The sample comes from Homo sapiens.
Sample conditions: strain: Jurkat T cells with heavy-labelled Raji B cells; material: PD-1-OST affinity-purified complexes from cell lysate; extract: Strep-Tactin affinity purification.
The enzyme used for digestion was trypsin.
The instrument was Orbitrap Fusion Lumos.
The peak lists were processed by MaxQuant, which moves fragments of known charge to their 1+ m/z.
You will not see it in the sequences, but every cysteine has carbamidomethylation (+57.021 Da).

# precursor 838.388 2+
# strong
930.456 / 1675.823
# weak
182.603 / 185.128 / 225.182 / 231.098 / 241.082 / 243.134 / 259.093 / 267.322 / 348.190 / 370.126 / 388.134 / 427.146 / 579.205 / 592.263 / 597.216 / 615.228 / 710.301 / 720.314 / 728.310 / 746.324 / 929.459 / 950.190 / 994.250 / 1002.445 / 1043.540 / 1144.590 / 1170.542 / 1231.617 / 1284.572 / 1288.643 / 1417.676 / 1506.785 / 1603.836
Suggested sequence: EEEGSTIPIQEDYR(+10.01)
Match confidence: secure, 99%
Mods: a heavy SILAC label on R14
Chemical formula: C64[13C]6H108N14[15N]4O29
Matched intensity: 72%
Order not fixed by the main ion series: P8-I9, E11-D12
Matched peaks:
m/z 185.128: y1
m/z 348.190: y2
m/z 592.263: y4
m/z 720.314: y5
m/z 930.456: y7
m/z 1043.540: y8
m/z 1144.590: y9
m/z 1231.617: y10
m/z 1288.643: y11
m/z 1417.676: y12
m/z 259.093: b2
m/z 388.134: b3
m/z 746.324: b7
m/z 241.082: b2-H2O
m/z 370.126: b3-H2O
m/z 427.146: b4-H2O
m/z 615.228: b6-H2O
m/z 728.310: b7-H2O
m/z 231.098: a2